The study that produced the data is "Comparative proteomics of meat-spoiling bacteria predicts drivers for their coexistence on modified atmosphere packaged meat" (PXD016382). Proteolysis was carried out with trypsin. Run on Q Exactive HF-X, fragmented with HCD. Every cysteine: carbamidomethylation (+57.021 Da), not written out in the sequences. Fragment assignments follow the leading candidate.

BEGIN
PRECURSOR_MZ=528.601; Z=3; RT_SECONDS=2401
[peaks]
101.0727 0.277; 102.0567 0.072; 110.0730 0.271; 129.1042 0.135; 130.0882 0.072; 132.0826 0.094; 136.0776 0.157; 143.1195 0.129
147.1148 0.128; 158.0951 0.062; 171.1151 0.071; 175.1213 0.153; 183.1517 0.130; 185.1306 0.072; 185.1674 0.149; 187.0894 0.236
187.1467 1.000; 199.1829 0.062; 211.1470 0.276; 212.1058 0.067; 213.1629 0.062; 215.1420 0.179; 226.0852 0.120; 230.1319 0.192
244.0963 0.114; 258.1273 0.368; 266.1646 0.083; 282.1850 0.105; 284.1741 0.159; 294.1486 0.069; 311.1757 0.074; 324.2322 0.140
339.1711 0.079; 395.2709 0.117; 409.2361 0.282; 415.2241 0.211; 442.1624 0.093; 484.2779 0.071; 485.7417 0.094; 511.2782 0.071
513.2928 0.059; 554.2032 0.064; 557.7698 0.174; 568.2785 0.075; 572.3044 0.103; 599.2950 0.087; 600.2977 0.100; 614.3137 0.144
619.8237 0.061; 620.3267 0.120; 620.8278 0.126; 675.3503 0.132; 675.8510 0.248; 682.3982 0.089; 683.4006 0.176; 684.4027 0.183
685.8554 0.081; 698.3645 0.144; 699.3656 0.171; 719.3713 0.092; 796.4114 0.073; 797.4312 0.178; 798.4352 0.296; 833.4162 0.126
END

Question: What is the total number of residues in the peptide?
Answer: 13 residues.

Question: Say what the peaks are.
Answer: 175.12 -> y1+ | 409.24 -> y3+ | 572.30 -> y4+ | 719.37 -> y5+ | 833.42 -> y6+ | 485.74 -> y7++ | 557.77 -> y9++ | 244.10 -> b2+ | 158.10 -> y1-NH3+ | 226.09 -> b2-H2O+ | 339.17 -> b3-H2O+ | 102.06 -> a1+ | 110.07 -> immonium H | 136.08 -> immonium Y

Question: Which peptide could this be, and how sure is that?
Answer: ENLLGSHNFYPHR
Match confidence: firm, 99%

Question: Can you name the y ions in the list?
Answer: y1, y3, y4, y5, y6, y7 and y9.

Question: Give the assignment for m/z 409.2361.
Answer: The peak at m/z 409.2361 is the ion y3+, which here means the last 3 residues (PHR), charge 1+.

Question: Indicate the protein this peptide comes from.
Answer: DUF871 domain-containing protein (CKN69_07580, A0A7Z8G538, Carnobacterium divergens), residues 140 to 152 (not unique: other genes encoding it, 2).